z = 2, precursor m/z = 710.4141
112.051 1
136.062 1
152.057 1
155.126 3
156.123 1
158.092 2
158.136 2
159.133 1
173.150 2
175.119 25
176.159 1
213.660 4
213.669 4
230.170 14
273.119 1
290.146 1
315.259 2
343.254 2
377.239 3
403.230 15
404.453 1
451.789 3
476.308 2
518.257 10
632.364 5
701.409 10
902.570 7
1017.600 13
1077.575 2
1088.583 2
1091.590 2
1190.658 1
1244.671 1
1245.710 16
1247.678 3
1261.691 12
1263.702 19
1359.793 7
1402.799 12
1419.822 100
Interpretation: [TMT6plex]-LSK[TMT6plex]DDIDR (0.99)
Elemental formula: C55[13C]8H108N14[15N]2O20
Intensity explained: 71%
Backbone bonds with an ion: 5 of 7
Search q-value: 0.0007
Source protein: Heat shock-related 70 kDa protein 2 (HSPA2, P54652)
Residues: 513-520
Species: Homo sapiens
Stretches of unproven order: S2-D4
Peaks accounted for: y1-NH3 = 158.092; y1 = 175.119; whole tag = 230.170; y2-NH3 = 273.119; y2 = 290.146; a1 = 315.259; b1 = 343.254; y3 = 403.230; b4++ = 451.789; y4 = 518.257; precursor-H2O++ = 701.409; b4 = 902.570; b5 = 1017.600; y7 = 1077.575; b7 = 1245.710; precursor = 1419.822

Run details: Species of origin: Homo sapiens. Experimental condition: material: esophageal biopsy; multiplexed: Barrett's esophagus, paired adjacent normal and non-Barrett's control biopsies. Peptides were produced with trypsin as the protease. Source instrument: Q Exactive HF-X. Charge deconvolution was applied to those fragments whose charge was readable.